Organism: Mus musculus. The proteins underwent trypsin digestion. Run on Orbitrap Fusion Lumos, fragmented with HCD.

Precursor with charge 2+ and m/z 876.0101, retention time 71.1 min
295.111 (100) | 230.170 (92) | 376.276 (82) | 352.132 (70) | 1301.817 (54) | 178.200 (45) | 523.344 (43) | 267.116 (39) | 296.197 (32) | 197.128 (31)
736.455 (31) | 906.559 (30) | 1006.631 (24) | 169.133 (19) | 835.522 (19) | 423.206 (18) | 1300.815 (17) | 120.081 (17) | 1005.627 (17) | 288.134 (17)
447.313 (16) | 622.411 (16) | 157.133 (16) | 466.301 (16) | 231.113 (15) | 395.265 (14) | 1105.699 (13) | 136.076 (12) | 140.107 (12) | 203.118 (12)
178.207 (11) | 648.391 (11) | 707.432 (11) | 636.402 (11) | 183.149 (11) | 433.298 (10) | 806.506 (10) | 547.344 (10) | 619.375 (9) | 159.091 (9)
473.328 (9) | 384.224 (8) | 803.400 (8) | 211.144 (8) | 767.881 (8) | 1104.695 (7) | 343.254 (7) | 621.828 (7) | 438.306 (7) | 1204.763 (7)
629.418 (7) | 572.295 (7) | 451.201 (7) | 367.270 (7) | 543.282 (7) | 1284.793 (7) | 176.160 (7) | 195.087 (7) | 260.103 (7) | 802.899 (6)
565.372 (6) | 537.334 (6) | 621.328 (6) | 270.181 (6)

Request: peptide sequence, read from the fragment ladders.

With m/z 876.0101 and charge 2+, the precursor has a neutral mass of 1750.006 Da.

Here is the y series, read from the C-terminus and starting from water plus a proton (19.018):
y1 376.276: +357.258 = K(+229.16)
y2 523.344: +147.068 = F
y3 622.411: +99.067 = V
y4 736.455: +114.044 = N
y5 835.522: +99.067 = V
y6 906.559: +71.037 = A
y7 1005.627: +99.068 = V
y8 1104.695: +99.068 = V
y10 1300.815: +196.120 = perhaps P + V (order unknown)
MH+ exceeds the last y ion by 450.20, corresponding to residues not identified by this step

b series read N-terminus first; origin at a proton (1.007):
b2 295.111: +294.104 = perhaps F + M(+15.99), or M + Y (order unknown)
b3 352.132: +57.021 = G
b4 451.201: +99.069 = V

Putting the steps together: [294.104 Da]GV[196.120 Da]VVAVNVFK(tmt). This is not a full sequence.

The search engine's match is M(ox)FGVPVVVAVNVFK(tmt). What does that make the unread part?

Gap 294.104 -> M(ox)F (294.104)
Gap 196.120 -> PV (196.121)
Total: 1750.005 Da calculated, 1750.006 Da from the precursor.

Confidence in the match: 99%
Peak assignments:
mz,ion
295.111,b2+
230.170,whole tag
376.276,y1+
352.132,b3+
523.344,y2+
267.116,a2+
296.197,internal VPV
197.128,internal VP
736.455,y4+
906.559,y6+
169.133,internal VP-CO
835.522,y5+
423.206,a4+
1300.815,y10+
120.081,imm F
1005.627,y7+
288.134,b3-CH4SO+
622.411,y3+
466.301,internal PVVVA
231.113,b2-CH4SO+
395.265,internal VPVV
384.224,internal VAVN
1104.695,y8+
451.201,b4+
565.372,internal PVVVAV
270.181,internal VVA